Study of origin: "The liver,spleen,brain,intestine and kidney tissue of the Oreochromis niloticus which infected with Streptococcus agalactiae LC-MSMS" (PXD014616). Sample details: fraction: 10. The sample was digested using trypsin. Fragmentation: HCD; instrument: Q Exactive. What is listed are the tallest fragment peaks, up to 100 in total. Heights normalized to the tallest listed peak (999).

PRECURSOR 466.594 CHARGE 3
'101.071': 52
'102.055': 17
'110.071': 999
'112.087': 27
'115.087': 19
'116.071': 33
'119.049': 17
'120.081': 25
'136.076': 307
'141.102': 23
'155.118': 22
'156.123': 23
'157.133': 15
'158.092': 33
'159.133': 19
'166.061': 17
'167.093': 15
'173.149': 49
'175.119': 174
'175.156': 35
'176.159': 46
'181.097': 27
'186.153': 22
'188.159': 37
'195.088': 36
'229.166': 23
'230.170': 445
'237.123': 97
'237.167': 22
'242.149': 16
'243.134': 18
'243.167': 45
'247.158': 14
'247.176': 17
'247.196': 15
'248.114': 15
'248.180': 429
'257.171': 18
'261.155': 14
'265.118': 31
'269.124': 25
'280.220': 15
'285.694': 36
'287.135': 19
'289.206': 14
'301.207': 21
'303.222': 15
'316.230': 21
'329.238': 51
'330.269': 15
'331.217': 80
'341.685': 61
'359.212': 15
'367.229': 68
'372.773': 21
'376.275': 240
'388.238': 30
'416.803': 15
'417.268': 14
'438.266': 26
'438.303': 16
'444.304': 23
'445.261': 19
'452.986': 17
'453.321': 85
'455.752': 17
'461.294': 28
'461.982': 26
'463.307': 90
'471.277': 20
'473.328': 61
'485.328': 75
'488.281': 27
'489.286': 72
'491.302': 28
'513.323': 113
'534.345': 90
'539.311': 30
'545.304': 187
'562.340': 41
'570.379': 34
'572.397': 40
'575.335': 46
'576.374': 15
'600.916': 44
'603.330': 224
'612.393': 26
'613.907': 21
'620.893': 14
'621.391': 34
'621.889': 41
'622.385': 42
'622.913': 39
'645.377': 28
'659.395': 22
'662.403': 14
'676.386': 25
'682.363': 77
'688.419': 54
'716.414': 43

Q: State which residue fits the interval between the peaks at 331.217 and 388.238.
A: Gap of 57.021 observed, consistent with residue mass 57.021 for glycine (G).

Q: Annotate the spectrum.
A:
y(1)+	175.119
y(4)+	488.281
y(5)+	545.304
y(6)+	682.363
y(6)++	341.685
b(1)+	331.217
b(2)+	388.238
b(3)+	489.286
b(4)+	603.330
b(5)+	716.414
b(7)++	455.752
y(1)-NH3+	158.092
y(2)-NH3+	287.135
b(3)-H2O+	471.277
a(1)+	303.222
a(3)+	461.294
a(4)+	575.335
a(5)+	688.419
internal GAL	242.149
imm(E)	102.055
imm(H)	110.071
imm(R-NH3)	112.087
tag ion	230.170

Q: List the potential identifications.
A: [+229.1629]-TGTNIHGALER [very strong, 99%]

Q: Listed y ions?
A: y1, y4, y5 and y6.

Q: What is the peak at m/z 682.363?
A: Ion y(6)+ is the peak at m/z 682.363: the last 6 residues (HGALER), charge 1+.

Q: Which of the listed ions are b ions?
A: b1, b2, b3, b4, b5 and b7.